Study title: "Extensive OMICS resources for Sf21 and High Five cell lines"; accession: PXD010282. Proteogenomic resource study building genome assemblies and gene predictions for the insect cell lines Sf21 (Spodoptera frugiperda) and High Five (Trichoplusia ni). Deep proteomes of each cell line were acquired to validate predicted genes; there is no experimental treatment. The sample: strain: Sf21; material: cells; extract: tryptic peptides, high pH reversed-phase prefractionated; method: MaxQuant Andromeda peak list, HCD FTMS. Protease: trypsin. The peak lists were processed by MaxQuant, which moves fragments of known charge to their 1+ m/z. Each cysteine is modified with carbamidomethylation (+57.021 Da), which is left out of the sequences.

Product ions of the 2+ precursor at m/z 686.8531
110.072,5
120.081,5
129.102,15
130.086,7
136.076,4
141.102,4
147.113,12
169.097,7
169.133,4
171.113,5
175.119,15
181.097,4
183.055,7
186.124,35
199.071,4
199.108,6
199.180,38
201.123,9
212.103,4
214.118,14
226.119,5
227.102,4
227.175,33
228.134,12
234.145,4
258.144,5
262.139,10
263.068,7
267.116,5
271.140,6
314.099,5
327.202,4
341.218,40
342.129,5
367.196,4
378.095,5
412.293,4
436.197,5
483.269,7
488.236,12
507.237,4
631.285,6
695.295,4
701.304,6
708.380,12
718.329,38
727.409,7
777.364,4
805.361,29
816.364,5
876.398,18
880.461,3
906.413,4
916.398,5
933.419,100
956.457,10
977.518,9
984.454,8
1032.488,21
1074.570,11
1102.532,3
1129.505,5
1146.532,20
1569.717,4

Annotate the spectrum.
175.119 y1, 436.197 y3, 507.237 y4, 718.329 y6, 805.361 y7, 876.398 y8, 933.419 y9, 1032.488 y10, 1146.532 y11, 227.175 b2, 341.218 b3, 701.304 y6-NH3, 916.398 y9-NH3, 1129.505 y11-NH3, 199.180 a2, 186.124 internal NV-CO, 212.103 internal PN, 214.118 internal NV, 228.134 internal LN, 271.140 internal NVG, 327.202 internal LNV

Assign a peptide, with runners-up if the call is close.
LLNVGASPNATCR
ID confidence: very high
Competing matches: none close